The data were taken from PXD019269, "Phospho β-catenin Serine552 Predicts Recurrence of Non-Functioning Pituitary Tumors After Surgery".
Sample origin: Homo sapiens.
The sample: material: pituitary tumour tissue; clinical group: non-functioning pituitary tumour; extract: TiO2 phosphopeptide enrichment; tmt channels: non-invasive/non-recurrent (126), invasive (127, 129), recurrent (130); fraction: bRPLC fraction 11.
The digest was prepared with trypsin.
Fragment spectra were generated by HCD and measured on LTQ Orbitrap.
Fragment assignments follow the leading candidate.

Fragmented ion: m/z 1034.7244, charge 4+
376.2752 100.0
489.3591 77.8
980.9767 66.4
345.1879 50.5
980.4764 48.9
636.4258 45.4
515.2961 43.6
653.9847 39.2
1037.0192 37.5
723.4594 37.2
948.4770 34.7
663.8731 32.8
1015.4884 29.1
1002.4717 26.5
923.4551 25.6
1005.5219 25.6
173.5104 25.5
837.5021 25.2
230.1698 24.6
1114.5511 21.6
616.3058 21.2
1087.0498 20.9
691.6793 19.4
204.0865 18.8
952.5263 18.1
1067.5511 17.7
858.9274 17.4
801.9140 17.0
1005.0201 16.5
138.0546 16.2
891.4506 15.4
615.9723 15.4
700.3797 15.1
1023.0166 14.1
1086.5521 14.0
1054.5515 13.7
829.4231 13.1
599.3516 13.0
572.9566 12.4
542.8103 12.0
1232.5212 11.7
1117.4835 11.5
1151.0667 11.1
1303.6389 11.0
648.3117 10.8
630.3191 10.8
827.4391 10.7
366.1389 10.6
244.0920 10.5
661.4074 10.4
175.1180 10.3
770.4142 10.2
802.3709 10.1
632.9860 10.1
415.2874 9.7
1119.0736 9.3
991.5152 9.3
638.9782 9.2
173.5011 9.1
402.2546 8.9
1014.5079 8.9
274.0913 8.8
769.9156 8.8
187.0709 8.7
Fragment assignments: int. EG 187.0709, intact tag 230.1698, int. EN 244.0920, y1 376.2752, b3^2 402.2546, y2 489.3591, b6^2 542.8103, b11^3 572.9566, b7^2 599.3516, b12^3 615.9723, b12^3 isotope 616.3058, y3 636.4258, b13^3 653.9847, b8^2 663.8731, b14^3 691.6793, y4 723.4594, b10^2 801.9140, y5 837.5021, b11^2 858.9274, b12^2 923.4551, y6 952.5263, b13^2 980.4764, b13^2 isotope 980.9767, b14^2 1037.0192, y7 1067.5511, b15^2 1086.5521, b15^2 isotope 1087.0498, b16^2 1151.0667
Interpretation: (tmt)-SK(tmt)EGHSLEM(ox)ENENLVENGADS(ph)DEDDNSFLK(tmt) (confidence 99%)
Theoretical neutral mass: 4134.8821 Da
Share of listed intensity explained: 58%
Precursor neutral mass: 4134.868 Da
Residues the ladder does not order: S1-E3, G4-S6, M9-E10, N17-E23